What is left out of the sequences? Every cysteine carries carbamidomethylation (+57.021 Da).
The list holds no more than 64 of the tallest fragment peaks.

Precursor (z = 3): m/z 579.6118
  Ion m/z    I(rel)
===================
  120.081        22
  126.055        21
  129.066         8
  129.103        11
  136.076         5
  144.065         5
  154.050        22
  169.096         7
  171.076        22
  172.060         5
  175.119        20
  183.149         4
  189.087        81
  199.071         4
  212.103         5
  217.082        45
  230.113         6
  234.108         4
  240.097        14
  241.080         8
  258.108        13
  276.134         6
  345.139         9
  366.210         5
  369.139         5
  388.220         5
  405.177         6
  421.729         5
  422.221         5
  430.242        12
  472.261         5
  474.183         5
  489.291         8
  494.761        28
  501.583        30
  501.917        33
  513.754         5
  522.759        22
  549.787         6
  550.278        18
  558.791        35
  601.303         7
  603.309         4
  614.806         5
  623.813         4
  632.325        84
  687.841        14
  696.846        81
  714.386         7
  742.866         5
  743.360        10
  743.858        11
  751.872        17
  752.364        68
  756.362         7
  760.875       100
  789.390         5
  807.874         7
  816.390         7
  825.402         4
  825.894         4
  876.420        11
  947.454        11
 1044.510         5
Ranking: {"SEQEFQEQLESARR": "confident, 99%"}
Modified residues: none
Chemical formula: C71H113N23O28
Calculated monoisotopic mass: 1735.8125 Da
Explained intensity: 70%
Backbone bonds with an ion: 10 of 13
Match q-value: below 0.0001
Precursor neutral mass: 1735.814 Da
Stretches of unproven order: L9-E10, S11-R13
Annotated peaks: y1 at 175.12; y4 at 489.29; y6 2+ at 366.21; y7 2+ at 430.24; y8 2+ at 494.76; y9 2+ at 558.79; y10 2+ at 632.33; y11 2+ at 696.85; y12 2+ at 760.88; y13 2+ at 825.40; b2 at 217.08; b3 at 345.14; b4 at 474.18; y4-NH3 at 472.26; y5-NH3 at 601.30; y6-NH3 at 714.39; y7-NH3 2+ at 421.73; y9-H2O 2+ at 549.79; y9-NH3 2+ at 550.28; y10-NH3 2+ at 623.81; y11-H2O 2+ at 687.84; y12-H2O 2+ at 751.87; y12-NH3 2+ at 752.36; y13-H2O 2+ at 816.39; b2-H2O at 199.07; a2 at 189.09; int EQ-CO at 230.11; int EQ-H2O at 240.10; int EQ at 258.11; int FQ at 276.13; int QEF at 405.18; immonium F at 120.08

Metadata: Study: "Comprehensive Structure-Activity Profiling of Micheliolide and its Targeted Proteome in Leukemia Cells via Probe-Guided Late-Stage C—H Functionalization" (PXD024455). The sample is from Homo sapiens. Enzyme: trypsin. Spectra were acquired by HCD fragmentation; the instrument was Q Exactive Plus.